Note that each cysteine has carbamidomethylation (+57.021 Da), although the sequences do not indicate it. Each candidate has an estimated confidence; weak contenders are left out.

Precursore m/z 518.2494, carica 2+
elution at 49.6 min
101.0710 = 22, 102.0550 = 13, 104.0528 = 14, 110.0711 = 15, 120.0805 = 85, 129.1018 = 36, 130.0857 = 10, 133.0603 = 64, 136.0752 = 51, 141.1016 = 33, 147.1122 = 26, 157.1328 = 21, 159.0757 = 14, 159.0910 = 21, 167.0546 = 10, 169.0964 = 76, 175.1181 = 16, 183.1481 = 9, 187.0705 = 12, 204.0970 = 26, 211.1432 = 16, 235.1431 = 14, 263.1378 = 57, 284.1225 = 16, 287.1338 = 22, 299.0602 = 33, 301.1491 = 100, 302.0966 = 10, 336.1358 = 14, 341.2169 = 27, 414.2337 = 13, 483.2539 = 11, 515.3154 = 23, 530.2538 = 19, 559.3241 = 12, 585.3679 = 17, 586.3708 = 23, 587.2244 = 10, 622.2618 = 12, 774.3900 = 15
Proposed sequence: TGQFGMIPAN, very high
Mods: none; Precursor mass error: -1.2 ppm; Intensity explained: 40%; Protein: LIM and SH3 domain protein Lasp-like (LOC116300074, A0A6P8IDY0); Cleavage: one end was not made by the enzyme; Stretches of unproven order: T1-G2, F4-M6
Labelled peaks:
101.0710 = 22 <Imm-Q>, 102.0550 = 13 <unassigned>, 104.0528 = 14 <Imm-M>, 110.0711 = 15 <unassigned>, 120.0805 = 85 <Imm-F>, 129.1018 = 36 <unassigned>, 130.0857 = 10 <unassigned>, 133.0603 = 64 <y1>, 136.0752 = 51 <unassigned>, 141.1016 = 33 <unassigned>, 147.1122 = 26 <unassigned>, 157.1328 = 21 <unassigned>, 159.0757 = 14 <b2>, 159.0910 = 21 <unassigned>, 167.0546 = 10 <unassigned>, 169.0964 = 76 <unassigned>, 175.1181 = 16 <unassigned>, 183.1481 = 9 <unassigned>, 187.0705 = 12 <y2-NH3>, 204.0970 = 26 <y2>, 211.1432 = 16 <unassigned>, 235.1431 = 14 <unassigned>, 263.1378 = 57 <unassigned>, 284.1225 = 16 <y3-NH3>, 287.1338 = 22 <b3>, 299.0602 = 33 <unassigned>, 301.1491 = 100 <y3>, 302.0966 = 10 <unassigned>, 336.1358 = 14 <int. FGM>, 341.2169 = 27 <unassigned>, 414.2337 = 13 <y4>, 483.2539 = 11 <unassigned>, 515.3154 = 23 <unassigned>, 530.2538 = 19 <unassigned>, 559.3241 = 12 <unassigned>, 585.3679 = 17 <unassigned>, 586.3708 = 23 <unassigned>, 587.2244 = 10 <unassigned>, 622.2618 = 12 <b6>, 774.3900 = 15 <unassigned>

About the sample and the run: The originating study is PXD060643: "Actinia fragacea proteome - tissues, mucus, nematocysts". The sample under study is from Actinia fragacea. Sample details: extract: SDT buffer protein extract, trypsin digest. The sample was digested using trypsin. These are HCD spectra acquired on Q Exactive HF.